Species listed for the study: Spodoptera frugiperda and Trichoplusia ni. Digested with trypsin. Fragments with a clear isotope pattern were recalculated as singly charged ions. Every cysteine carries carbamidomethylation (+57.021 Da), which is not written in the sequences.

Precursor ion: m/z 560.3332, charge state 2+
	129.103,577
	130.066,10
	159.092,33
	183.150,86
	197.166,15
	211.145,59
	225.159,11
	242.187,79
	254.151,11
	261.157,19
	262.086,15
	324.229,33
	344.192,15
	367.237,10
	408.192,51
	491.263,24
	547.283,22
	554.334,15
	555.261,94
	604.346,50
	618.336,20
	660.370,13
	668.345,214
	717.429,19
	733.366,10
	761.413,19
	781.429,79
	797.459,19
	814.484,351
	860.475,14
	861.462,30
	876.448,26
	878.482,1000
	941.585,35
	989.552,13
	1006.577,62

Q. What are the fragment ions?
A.
y7	878.48
y1-18	129.10
y7-64	814.48
y5	668.35
y4	555.26
internal PI-28	183.15
y6	781.43
b2	242.19
y8	1006.58
internal PI	211.15
y3	408.19
y5-64	604.35
internal PIL	324.23
y7-17	861.46
y4-64	491.26
internal PILFM(+15.99)	618.34
y2	261.16
y6-64	717.43
y3-64	344.19
internal M(+15.99)N	262.09
y8-17	989.55
b2-17	225.16

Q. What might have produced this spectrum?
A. IKPILFM(+15.99)NK
Assignment confidence: high, 99%